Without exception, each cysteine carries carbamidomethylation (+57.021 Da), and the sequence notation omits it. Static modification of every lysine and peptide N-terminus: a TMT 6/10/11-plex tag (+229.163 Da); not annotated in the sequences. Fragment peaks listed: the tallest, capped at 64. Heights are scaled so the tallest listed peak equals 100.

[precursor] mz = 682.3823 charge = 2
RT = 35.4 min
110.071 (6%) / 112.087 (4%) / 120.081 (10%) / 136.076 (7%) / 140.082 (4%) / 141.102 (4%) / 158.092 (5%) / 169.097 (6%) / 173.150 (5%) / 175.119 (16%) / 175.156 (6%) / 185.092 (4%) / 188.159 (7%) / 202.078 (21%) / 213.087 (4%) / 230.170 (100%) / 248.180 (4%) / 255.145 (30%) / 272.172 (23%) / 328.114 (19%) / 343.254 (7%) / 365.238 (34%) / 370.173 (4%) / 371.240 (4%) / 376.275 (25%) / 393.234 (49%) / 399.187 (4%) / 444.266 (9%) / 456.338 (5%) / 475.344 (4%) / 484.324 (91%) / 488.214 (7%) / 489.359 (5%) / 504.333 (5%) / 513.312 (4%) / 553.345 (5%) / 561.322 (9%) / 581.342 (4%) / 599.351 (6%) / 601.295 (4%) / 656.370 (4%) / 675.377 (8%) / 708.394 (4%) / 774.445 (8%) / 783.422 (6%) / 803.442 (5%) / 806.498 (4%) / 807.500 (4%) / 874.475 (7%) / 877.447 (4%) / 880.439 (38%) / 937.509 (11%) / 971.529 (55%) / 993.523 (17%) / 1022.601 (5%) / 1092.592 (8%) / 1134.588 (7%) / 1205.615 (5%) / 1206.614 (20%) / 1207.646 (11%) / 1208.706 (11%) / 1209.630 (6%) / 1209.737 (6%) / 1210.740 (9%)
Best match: YPAFGN[+0.9840]LVPR
Match confidence: 99%
Mods: deamidation on N6; Measured neutral mass: 1362.750 Da; Stretches of unproven order: none
Fragment annotation: y_1 = 175.12, y_2 = 272.17, y_3 = 371.24, y_4 = 484.32, y_5 = 599.35, y_6 = 656.37, y_7 = 803.44, y_8 = 874.48, y_9 = 971.53, b_1 = 393.23, b_3 = 561.32, b_4 = 708.39, b_6 = 880.44, b_7 = 993.52, b_8 = 1092.59, y_1-17 = 158.09, y_2-17 = 255.15, a_1 = 365.24, internal PA-28 = 141.10, internal PA = 169.10, internal PAFGN[+0.9840] = 488.21, internal PAFGN[+0.9840]L = 601.30, Imm-R-17 = 112.09, Imm-F = 120.08, Imm-Y = 136.08, tag ion = 230.17

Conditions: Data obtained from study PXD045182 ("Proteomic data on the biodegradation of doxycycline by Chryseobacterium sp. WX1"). The sample analysed here came from Chryseobacterium sp. P567. Recorded for this sample: strain: WX1; material: cells; time: 24 h; medium: doxycycline degradation medium. The sample was digested using trypsin. Spectra were acquired by HCD fragmentation; the instrument was Orbitrap Exploris 480.